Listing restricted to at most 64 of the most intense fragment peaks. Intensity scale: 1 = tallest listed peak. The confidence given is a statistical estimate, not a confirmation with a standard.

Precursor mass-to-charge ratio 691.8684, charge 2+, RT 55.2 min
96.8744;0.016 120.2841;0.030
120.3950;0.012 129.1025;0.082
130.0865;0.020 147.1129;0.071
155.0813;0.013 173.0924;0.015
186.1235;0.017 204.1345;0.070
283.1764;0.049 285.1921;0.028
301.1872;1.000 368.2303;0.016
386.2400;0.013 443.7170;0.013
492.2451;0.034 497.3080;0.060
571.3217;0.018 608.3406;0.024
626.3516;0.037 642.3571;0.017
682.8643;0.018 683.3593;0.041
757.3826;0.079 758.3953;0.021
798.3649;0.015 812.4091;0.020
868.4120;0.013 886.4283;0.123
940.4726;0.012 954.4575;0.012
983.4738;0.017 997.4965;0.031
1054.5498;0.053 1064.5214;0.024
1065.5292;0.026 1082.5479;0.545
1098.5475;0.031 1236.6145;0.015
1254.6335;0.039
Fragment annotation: 129.1025: y(1)-H2O | 130.0865: y(1)-NH3 | 147.1129: y(1) | 155.0813: int. PG | 186.1235: b(2) | 204.1345: y(2) | 283.1764: y(3)-H2O | 285.1921: b(3) | 301.1872: y(3) | 368.2303: b(4)-H2O | 386.2400: b(4) | 443.7170: b(9)++ | 492.2451: b(10)++ | 497.3080: y(5) | 571.3217: b(6) | 608.3406: y(6)-H2O | 626.3516: y(6) | 642.3571: b(7) | 682.8643: p-H2O++ | 683.3593: p-NH3++ | 757.3826: b(8) | 812.4091: y(8) | 868.4120: b(9)-H2O | 886.4283: b(9) | 940.4726: y(9) | 983.4738: b(10) | 997.4965: y(10) | 1054.5498: a(11) | 1065.5292: b(11)-NH3 | 1082.5479: b(11) | 1098.5475: y(11) | 1236.6145: b(13) | 1254.6335: y(13)
Leading candidate: KGVTGQADEPVPGK
ID confidence: 99%
Other candidates: n/a
Molecular formula: C59H99N17O21
Precursor mass error: +1.5 ppm
Cleavages seen: 13 of 13
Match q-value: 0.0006
Neutral mass: 1381.722 Da
Residues whose order the peaks leave open: none

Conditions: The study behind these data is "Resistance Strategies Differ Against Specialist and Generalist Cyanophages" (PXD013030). Experimental condition: organism: Synechococcus; treatment: cyanophage infection. The protease used was trypsin. Acquisition: HCD on Q Exactive.